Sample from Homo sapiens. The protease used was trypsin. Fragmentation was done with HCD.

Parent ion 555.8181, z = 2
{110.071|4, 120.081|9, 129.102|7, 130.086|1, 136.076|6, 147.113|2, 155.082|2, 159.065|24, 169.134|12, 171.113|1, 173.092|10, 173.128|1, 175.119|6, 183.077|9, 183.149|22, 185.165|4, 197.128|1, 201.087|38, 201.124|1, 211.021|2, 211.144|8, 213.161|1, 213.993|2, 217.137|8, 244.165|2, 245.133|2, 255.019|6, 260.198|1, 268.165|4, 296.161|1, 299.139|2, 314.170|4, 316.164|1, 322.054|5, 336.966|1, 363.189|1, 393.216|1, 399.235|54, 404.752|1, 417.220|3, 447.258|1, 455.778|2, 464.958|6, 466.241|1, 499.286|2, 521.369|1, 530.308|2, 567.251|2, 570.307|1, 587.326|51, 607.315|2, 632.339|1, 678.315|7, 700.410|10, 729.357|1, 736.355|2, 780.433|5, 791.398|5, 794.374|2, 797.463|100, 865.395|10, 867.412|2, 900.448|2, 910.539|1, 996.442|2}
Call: Q[Deamidated]AIPIGLQNR (confidence 99%)
Modifications: deamidation on Q1; Error: +2.1 ppm; Explained intensity: 68%; Backbone bonds with an ion: 7 of 9; Protein: Probable ATP-dependent RNA helicase DDX23 (DDX23, Q9BUQ8); Observed mass: 1109.622 Da; Stretches of unproven order: Q1-A2, Q8-N9
What each peak is: 171.113 is int IG, 173.092 is a2+, 175.119 is y1+, 183.077 is b2-H2O+, 183.149 is int IP-CO, 201.087 is b2+, 211.144 is int IP, 268.165 is int PIG, 296.161 is b3-H2O+, 314.170 is b3+, 393.216 is b4-H2O+, 399.235 is y7++, 417.220 is y3+, 455.778 is y8++, 530.308 is y4+, 587.326 is y5+, 700.410 is y6+, 780.433 is y7-NH3+, 797.463 is y7+, 910.539 is y8+